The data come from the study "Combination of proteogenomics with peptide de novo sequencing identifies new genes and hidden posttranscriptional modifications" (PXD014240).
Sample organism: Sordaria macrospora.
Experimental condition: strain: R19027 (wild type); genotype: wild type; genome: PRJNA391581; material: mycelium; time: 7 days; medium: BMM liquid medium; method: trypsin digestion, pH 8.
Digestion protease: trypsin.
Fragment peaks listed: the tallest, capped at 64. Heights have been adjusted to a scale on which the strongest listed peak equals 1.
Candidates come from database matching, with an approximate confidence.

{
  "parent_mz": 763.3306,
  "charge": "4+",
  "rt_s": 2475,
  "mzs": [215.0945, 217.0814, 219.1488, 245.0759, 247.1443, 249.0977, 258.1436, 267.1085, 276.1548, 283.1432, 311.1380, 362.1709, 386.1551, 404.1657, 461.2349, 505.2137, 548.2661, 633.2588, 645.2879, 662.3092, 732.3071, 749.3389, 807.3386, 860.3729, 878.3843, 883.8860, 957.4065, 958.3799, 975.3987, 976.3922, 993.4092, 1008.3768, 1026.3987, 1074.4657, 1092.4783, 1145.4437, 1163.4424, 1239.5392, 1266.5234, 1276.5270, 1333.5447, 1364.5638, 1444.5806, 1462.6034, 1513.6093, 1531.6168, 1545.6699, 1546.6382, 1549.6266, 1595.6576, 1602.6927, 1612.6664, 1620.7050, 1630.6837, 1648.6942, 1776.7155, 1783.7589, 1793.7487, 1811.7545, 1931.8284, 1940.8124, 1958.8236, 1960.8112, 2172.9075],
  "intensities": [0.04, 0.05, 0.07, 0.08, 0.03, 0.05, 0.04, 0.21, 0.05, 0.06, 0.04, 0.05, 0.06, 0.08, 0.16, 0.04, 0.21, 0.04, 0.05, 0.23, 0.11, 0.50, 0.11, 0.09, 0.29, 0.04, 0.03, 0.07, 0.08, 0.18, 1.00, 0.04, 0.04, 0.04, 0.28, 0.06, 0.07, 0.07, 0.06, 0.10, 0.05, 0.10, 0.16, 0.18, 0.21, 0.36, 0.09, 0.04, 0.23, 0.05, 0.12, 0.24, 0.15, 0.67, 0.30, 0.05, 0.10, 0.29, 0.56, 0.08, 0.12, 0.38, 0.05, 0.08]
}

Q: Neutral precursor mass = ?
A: 3049.293 Da. Working: subtract the proton mass 1.00728 from the m/z, then multiply by 4.

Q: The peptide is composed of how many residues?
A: Number of residues: 27.

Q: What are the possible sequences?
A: EHHTFGSDDHLGESVYFVDESNSGQEK, probability 99%

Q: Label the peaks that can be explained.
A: 217.0814 -> int. ES, 219.1488 -> int. FV-CO, 245.0759 -> int. DE, 247.1443 -> int. FV, 249.0977 -> b2-H2O, 258.1436 -> y2-H2O, 267.1085 -> b2, 276.1548 -> y2, 283.1432 -> int. YF-CO, 311.1380 -> int. YF, 362.1709 -> int. FVD, 386.1551 -> b3-H2O, 404.1657 -> b3, 461.2349 -> y4, 505.2137 -> b4, 548.2661 -> y5, 645.2879 -> y6-NH3, 662.3092 -> y6, 732.3071 -> y7-NH3, 749.3389 -> y7, 860.3729 -> y8-H2O, 878.3843 -> y8, 975.3987 -> y9-H2O, 976.3922 -> y9-NH3, 993.4092 -> y9, 1008.3768 -> b9-H2O, 1026.3987 -> b9, 1074.4657 -> y10-H2O, 1092.4783 -> y10, 1145.4437 -> b10-H2O, 1163.4424 -> b10, 1239.5392 -> y11, 1276.5270 -> b11, 1333.5447 -> b12, 1444.5806 -> b13-H2O, 1462.6034 -> b13, 1531.6168 -> b14-H2O, 1549.6266 -> b14, 1620.7050 -> a15, 1630.6837 -> b15-H2O, 1648.6942 -> b15, 1783.7589 -> a16, 1793.7487 -> b16-H2O, 1811.7545 -> b16, 1940.8124 -> b17-H2O, 1958.8236 -> b17, 2172.9075 -> b19

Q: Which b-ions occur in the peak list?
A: b2, b3, b4, b9, b10, b11, b12, b13, b14, b15, b16, b17 and b19.

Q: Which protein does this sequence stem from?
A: Tricalbin (SMACR_02980, A0A8S8ZX74), residues 1388 to 1414.

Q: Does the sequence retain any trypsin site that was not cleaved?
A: Missed sites: 0.

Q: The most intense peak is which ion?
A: The m/z 993.4092 peak is y9, meaning the last 9 residues (DESNSGQEK), charge 1+.